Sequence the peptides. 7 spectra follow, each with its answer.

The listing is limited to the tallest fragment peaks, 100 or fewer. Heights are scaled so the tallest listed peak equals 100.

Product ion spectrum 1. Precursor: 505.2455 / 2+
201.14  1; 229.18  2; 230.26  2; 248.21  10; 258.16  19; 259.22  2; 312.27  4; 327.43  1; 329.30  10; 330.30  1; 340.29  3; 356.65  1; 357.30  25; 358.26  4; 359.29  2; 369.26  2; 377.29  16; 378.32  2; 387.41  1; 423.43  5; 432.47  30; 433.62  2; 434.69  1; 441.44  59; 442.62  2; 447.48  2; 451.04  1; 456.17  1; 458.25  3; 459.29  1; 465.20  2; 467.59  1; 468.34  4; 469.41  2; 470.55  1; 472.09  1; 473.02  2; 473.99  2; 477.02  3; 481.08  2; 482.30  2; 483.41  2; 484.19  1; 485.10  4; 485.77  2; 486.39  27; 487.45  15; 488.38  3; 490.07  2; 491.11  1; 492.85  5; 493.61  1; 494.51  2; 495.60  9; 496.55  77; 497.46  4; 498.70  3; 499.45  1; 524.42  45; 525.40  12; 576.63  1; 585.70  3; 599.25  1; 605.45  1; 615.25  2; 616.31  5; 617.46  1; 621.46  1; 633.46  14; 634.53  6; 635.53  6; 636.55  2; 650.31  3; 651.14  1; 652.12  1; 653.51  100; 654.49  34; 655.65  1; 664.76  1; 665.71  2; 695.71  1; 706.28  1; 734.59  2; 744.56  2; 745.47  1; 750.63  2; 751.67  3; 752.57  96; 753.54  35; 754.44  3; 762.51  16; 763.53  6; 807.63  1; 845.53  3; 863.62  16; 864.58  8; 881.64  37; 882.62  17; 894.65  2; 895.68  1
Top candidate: GAEVEFETK (confidence 99%)
Formula: C44H68N10O17
Monoisotopic mass: 1008.4764 Da
Precursor mass error: +0.1 ppm
Cleavages seen: 8 of 8
Neutral mass: 1008.476 Da
Fragment annotation: 248.21: y2 | 377.29: y3 | 524.42: y4 | 653.51: y5 | 752.57: y6 | 881.64: y7 | 441.44: y7^2+ | 477.02: y8^2+ | 258.16: b3 | 357.30: b4 | 486.39: b5 | 633.46: b6 | 762.51: b7 | 863.62: b8 | 635.53: y5-H2O | 468.34: b5-H2O | 744.56: b7-H2O | 845.53: b8-H2O | 329.30: a4 | 496.55: p-H2O^2+ | 358.26: b4 isotope | 378.32: y3 isotope | 525.40: y4 isotope | 634.53: b6 isotope | 636.55: y5-H2O isotope | 654.49: y5 isotope | 745.47: b7-H2O isotope | 753.54: y6 isotope | 763.53: b7 isotope | 882.62: y7 isotope

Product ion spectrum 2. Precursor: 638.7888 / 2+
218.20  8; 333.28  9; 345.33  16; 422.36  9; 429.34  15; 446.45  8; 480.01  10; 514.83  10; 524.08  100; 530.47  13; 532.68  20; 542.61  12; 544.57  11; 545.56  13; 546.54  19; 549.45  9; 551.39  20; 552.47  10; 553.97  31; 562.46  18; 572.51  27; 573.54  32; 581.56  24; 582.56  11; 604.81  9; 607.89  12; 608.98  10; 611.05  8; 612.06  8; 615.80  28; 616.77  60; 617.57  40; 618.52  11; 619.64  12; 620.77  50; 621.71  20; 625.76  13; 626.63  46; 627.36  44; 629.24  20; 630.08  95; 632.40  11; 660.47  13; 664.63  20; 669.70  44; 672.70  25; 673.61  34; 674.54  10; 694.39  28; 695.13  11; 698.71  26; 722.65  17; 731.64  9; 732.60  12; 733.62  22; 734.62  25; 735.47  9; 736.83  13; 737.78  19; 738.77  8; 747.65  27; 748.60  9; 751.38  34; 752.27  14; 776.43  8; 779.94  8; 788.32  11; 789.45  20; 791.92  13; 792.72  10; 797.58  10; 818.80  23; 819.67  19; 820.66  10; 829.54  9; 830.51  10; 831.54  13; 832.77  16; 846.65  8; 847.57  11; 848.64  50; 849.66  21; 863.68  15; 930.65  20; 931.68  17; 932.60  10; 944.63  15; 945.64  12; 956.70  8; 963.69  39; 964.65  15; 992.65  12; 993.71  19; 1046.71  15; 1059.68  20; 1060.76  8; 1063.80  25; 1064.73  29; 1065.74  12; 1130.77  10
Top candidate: DPTDTDWLDAK (confidence 99%)
Formula: C55H81N13O22
Monoisotopic mass: 1275.5619 Da
Precursor mass error: +0.9 ppm
Cleavages seen: 9 of 10
Neutral mass: 1275.563 Da
Fragment annotation: 218.20: y2 | 333.28: y3 | 446.45: y4 | 632.40: y5 | 747.65: y6 | 848.64: y7 | 963.69: y8 | 1064.73: y9 | 429.34: b4 | 530.47: b5 | 831.54: b7 | 944.63: b8 | 1059.68: b9 | 1130.77: b10 | 627.36: b6-H2O | 630.08: p-H2O^2+ | 748.60: y6 isotope | 849.66: y7 isotope | 964.65: y8 isotope | 1060.76: b9 isotope | 1065.74: y9 isotope

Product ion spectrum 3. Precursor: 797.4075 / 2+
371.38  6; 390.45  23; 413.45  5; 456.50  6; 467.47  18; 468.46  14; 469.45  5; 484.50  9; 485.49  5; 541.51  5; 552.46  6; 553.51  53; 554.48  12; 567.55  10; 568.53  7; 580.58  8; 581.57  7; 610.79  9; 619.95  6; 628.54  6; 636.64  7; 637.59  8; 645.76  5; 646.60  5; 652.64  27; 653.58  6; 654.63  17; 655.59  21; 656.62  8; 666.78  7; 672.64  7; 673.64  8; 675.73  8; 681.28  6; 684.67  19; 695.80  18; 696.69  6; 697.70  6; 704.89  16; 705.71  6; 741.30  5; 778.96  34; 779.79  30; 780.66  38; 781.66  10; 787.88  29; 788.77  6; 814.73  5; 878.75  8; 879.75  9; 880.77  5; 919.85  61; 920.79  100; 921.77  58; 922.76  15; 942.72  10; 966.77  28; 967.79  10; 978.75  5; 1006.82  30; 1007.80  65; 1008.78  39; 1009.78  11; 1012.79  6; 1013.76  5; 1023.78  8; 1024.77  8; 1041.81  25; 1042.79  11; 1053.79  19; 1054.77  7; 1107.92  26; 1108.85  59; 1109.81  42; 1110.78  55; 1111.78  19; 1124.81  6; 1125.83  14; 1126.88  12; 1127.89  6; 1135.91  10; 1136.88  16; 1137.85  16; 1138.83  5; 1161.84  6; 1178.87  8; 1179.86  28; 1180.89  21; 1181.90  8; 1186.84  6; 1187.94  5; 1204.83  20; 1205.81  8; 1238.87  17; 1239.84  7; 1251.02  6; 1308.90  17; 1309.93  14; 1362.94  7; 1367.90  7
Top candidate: LLEQGSWQVYGTGR (confidence 99%)
Formula: C71H108N20O22
Monoisotopic mass: 1592.7947 Da
Precursor mass error: +3.6 ppm
Cleavages seen: 10 of 13
Neutral mass: 1592.800 Da
Fragment annotation: 390.45: y4 | 553.51: y5 | 652.64: y6 | 780.66: y7 | 966.77: y8 | 1053.79: y9 | 1110.78: y10 | 1238.87: y11 | 1367.90: y12 | 684.67: y12^2+ | 484.50: b4 | 541.51: b5 | 628.54: b6 | 814.73: b7 | 942.72: b8 | 1041.81: b9 | 1204.83: b10 | 1362.94: b12 | 467.47: b4-NH3 | 1023.78: b9-H2O | 1186.84: b10-H2O | 456.50: a4 | 554.48: y5 isotope | 653.58: y6 isotope | 781.66: y7 isotope | 967.79: y8 isotope | 1042.79: b9 isotope | 1054.77: y9 isotope | 1111.78: y10 isotope | 1205.81: b10 isotope | 1239.84: y11 isotope

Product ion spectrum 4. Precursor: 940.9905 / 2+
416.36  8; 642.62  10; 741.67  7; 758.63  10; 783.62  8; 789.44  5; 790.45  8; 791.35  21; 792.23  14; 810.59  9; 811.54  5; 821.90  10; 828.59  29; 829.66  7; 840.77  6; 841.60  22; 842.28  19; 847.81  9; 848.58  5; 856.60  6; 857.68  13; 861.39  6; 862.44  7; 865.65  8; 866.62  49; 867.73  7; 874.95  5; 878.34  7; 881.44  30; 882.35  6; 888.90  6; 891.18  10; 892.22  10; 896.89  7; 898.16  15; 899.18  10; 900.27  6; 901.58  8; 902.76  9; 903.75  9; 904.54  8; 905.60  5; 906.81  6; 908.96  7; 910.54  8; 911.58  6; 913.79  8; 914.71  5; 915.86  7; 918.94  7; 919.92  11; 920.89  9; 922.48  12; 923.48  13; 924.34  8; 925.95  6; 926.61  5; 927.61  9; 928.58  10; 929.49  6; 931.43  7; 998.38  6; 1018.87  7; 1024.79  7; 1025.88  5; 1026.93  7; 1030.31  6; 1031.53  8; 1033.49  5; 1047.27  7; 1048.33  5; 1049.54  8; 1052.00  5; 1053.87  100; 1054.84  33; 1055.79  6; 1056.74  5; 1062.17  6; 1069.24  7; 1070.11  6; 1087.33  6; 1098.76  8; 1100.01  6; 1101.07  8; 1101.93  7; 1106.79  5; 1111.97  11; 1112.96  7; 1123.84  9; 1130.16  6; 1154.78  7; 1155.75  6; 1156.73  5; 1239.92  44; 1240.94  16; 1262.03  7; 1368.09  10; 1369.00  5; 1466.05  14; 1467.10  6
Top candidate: VGDELQWPVVNDLPATK (confidence 90%)
Formula: C85H133N21O27
Monoisotopic mass: 1879.9680 Da
Precursor mass error: -0.8 ppm
Cleavages seen: 6 of 16
Neutral mass: 1879.966 Da
Fragment annotation: 758.63: y7 | 857.68: y8 | 1053.87: y10 | 1239.92: y11 | 1368.09: y12 | 642.62: b6 | 828.59: b7 | 1024.79: b9 | 1123.84: b10 | 1466.05: b13 | 840.77: y8-NH3 | 810.59: b7-H2O | 1106.79: b10-NH3 | 829.66: b7 isotope | 1025.88: b9 isotope | 1054.84: y10 isotope | 1240.94: y11 isotope | 1369.00: y12 isotope | 1467.10: b13 isotope

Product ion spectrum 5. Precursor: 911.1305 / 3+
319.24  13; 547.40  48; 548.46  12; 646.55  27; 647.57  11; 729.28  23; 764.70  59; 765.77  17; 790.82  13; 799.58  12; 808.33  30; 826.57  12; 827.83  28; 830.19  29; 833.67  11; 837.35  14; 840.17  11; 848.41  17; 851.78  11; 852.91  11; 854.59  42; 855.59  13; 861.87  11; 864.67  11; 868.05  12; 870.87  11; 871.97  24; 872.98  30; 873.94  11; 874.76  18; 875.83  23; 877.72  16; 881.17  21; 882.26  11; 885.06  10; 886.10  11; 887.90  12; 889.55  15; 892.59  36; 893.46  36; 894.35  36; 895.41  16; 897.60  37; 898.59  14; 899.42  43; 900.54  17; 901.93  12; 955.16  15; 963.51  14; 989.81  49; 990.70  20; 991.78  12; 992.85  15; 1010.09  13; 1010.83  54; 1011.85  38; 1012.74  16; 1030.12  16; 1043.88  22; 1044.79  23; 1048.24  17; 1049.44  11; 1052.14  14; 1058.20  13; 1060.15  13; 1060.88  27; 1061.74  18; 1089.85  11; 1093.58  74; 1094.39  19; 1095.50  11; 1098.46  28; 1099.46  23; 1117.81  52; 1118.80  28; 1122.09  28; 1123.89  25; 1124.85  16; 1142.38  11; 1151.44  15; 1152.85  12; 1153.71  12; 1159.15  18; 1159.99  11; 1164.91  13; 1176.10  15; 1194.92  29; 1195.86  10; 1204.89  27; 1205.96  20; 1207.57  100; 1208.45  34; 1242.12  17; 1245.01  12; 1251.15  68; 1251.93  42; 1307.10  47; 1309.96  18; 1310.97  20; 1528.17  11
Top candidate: IIAVGEDQAILADFASGADDIVDLSGR (confidence 99%)
Formula: C118H191N31O43
Monoisotopic mass: 2730.3712 Da
Precursor mass error: -0.6 ppm
Cleavages seen: 14 of 26
Neutral mass: 2730.370 Da
Fragment annotation: 319.24: y3 | 547.40: y5 | 646.55: y6 | 874.76: y8 | 989.81: y9 | 1060.88: y10 | 1117.81: y11 | 1204.89: y12 | 861.87: y17^2+ | 826.57: b8 | 897.60: b9 | 1010.83: b10 | 1123.89: b11 | 1194.92: b12 | 729.28: b14^2+ | 1528.17: b15 | 764.70: b15^2+ | 808.33: b16^2+ | 1043.88: b21^2+ | 1207.57: b24^2+ | 992.85: b10-H2O | 827.83: b17-H2O^2+ | 1309.96: b13 or y26^2+ | 548.46: y5 isotope | 647.57: y6 isotope | 898.59: b9 isotope | 990.70: y9 isotope | 1011.85: b10 isotope | 1061.74: y10 isotope | 1118.80: y11 isotope | 1124.85: b11 isotope | 1195.86: b12 isotope | 1205.96: y12 isotope

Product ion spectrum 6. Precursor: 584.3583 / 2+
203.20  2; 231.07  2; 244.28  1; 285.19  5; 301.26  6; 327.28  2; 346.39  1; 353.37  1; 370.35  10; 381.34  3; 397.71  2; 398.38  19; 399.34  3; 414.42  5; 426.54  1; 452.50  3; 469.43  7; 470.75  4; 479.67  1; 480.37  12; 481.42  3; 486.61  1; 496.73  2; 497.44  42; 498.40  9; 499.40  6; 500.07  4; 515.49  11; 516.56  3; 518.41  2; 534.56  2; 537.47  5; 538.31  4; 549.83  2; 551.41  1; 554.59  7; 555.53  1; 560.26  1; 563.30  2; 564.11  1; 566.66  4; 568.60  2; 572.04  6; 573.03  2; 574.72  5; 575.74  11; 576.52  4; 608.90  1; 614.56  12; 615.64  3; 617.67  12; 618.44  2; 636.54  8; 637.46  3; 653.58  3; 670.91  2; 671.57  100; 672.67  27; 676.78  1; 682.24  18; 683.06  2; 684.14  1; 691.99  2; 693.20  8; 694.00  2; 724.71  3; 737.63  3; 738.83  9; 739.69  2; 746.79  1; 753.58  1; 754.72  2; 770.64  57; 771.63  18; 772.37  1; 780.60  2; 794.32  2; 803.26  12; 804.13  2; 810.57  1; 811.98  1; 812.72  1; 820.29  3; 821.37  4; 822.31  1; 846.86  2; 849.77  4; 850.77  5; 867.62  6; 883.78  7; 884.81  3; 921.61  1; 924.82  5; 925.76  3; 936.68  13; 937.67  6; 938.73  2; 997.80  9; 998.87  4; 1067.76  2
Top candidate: VANLVGVTLGPK (confidence 99%)
Formula: C53H94N14O15
Monoisotopic mass: 1166.7023 Da
Precursor mass error: -0.2 ppm
Cleavages seen: 9 of 11
Neutral mass: 1166.702 Da
Fragment annotation: 301.26: y3 | 414.42: y4 | 515.49: y5 | 614.56: y6 | 671.57: y7 | 770.64: y8 | 883.78: y9 | 997.80: y10 | 398.38: b4 | 497.44: b5 | 554.59: b6 | 867.62: b9 | 924.82: b10 | 381.34: b4-NH3 | 480.37: b5-NH3 | 537.47: b6-NH3 | 636.54: b7-NH3 | 737.63: b8-NH3 | 849.77: b9-H2O | 370.35: a4 | 469.43: a5 | 575.74: p-H2O^2+ | 399.34: b4 isotope | 481.42: b5-NH3 isotope | 516.56: y5 isotope | 555.53: b6 isotope | 615.64: y6 isotope | 637.46: b7-NH3 isotope | 672.67: y7 isotope | 771.63: y8 isotope | 884.81: y9 isotope | 925.76: b10 isotope | 998.87: y10 isotope

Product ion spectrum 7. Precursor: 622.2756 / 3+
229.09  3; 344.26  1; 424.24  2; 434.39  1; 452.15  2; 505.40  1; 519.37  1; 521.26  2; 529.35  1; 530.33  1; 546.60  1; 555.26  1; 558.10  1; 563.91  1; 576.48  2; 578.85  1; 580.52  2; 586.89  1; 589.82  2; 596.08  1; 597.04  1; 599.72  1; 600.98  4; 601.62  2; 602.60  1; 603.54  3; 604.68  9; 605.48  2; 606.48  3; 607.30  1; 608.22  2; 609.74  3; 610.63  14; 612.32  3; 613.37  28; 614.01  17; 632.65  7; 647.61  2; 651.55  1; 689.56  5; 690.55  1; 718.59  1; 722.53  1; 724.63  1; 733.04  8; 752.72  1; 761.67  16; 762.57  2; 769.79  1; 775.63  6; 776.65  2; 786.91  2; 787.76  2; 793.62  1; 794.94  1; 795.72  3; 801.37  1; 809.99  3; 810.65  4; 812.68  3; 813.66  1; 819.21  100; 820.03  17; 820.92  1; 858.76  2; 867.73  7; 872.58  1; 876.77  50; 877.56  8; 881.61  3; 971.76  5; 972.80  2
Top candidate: IDDGSNPSITM(ox)DQYHR (confidence 98%)
Formula: C76H117N23O30S
Monoisotopic mass: 1863.8057 Da
Precursor mass error: -0.4 ppm
Cleavages seen: 5 of 15
Neutral mass: 1863.805 Da
Fragment annotation: 689.56: y11^2+ | 733.04: y12^2+ | 761.67: y13^2+ | 819.21: y14^2+ | 876.77: y15^2+ | 229.09: b2

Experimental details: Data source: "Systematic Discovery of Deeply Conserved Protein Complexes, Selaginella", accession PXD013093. Origin (species): Selaginella moellendorffii. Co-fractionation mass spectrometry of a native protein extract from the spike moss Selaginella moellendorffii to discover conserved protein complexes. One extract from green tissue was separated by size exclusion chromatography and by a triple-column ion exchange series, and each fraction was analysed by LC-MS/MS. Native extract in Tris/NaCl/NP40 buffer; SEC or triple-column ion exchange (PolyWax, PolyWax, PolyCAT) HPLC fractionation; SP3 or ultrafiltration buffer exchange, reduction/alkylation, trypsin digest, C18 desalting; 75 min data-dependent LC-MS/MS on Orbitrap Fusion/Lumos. The digestion used trypsin. Measurements were performed with Orbitrap Fusion Lumos as the instrument. Fragment tolerance: 0.5 m/z.